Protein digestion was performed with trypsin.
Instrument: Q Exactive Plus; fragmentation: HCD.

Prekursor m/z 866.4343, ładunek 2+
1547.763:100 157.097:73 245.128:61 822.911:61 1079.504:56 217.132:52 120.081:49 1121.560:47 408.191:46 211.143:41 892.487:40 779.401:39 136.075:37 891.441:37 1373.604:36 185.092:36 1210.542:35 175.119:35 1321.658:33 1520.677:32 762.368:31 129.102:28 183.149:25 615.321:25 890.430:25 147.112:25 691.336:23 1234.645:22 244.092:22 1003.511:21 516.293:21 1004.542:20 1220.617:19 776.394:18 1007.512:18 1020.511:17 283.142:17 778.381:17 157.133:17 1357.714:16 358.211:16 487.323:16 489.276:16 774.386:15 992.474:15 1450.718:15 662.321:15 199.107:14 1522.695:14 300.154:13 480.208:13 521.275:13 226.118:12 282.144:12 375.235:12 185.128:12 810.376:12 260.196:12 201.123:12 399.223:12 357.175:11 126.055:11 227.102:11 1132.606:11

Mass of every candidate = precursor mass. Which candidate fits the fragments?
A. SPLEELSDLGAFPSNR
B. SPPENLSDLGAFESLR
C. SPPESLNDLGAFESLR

Answer C: SPPESLNDLGAFESLR. Matched ions (b and y): 5 for A, 12 for B and 14 for C.

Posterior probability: 99%
Peak assignments: 175.119 is y1, 375.235 is y3, 779.401 is y7, 892.487 is y8, 1007.512 is y9, 1121.560 is y10, 1234.645 is y11, 1321.658 is y12, 1450.718 is y13, 1547.763 is y14, 774.386 is y14²⁺, 822.911 is y15²⁺, 185.092 is b2, 282.144 is b3, 358.211 is y3-NH3, 762.368 is y7-NH3, 480.208 is b5-H2O, 992.474 is b10-H2O, 157.097 is a2, 199.107 is int(PE-CO), 201.123 is int(SL), 227.102 is int(PE), 357.175 is int(DLGA), 120.081 is imm F